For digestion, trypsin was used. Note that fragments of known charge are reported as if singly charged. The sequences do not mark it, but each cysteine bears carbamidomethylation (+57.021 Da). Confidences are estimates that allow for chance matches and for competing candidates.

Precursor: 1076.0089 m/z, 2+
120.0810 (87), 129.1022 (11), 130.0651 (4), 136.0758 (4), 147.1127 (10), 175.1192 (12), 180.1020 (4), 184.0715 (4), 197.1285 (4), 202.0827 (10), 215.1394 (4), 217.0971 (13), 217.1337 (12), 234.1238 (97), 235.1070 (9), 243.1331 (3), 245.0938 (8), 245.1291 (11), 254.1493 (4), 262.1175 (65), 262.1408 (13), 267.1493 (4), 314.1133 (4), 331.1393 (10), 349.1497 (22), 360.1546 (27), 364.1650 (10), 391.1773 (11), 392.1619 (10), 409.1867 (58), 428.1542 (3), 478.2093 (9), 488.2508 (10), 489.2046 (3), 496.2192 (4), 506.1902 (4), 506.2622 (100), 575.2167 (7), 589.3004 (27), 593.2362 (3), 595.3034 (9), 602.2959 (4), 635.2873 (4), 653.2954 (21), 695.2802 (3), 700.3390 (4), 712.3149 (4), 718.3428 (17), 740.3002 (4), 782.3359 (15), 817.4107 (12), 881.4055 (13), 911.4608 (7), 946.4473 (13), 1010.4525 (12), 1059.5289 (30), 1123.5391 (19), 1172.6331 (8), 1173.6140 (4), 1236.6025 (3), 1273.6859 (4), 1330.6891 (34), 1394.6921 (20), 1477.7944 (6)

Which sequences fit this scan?
NFFSNFGTIIEVEM[Oxidation]PFDK - very strong

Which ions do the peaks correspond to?
120.0810  Imm-F
129.1022  y1-H2O+
147.1127  y1+
184.0715  internal SN-H2O
197.1285  internal TI-H2O
202.0827  internal SN
215.1394  internal TI
217.0971  internal FS-H2O
217.1337  internal PF-CO
234.1238  a2+
235.1070  internal FS
243.1331  internal IE
245.0938  b2-NH3+
245.1291  internal PF
262.1175  b2+
262.1408  y2+
331.1393  internal FSN-H2O
349.1497  internal FSN
360.1546  internal PFD
391.1773  b3-H2O+
392.1619  b3-NH3+
409.1867  b3+
478.2093  b4-H2O+
488.2508  y4-H2O+
496.2192  b4+
506.2622  y4+
589.3004  y5-CH4SO+
593.2362  b5-NH3+
635.2873  y5-H2O+
653.2954  y5+
718.3428  y6-CH4SO+
740.3002  b6-NH3+
782.3359  y6+
817.4107  y7-CH4SO+
881.4055  y7+
946.4473  y8-CH4SO+
1010.4525  y8+
1059.5289  y9-CH4SO+
1123.5391  y9+
1236.6025  y10+
1330.6891  y12-CH4SO+
1394.6921  y12+

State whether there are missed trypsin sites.
Missed cleavages: none.

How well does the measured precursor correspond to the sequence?
With a calculated m/z of 1076.0088, the error comes to +0.1 ppm.

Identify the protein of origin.
RNA-binding protein squid isoform X1 (LOC118269745, A0A9R0EKE2, Spodoptera frugiperda), residues 140 to 157 (other genes whose proteins hold it: 2).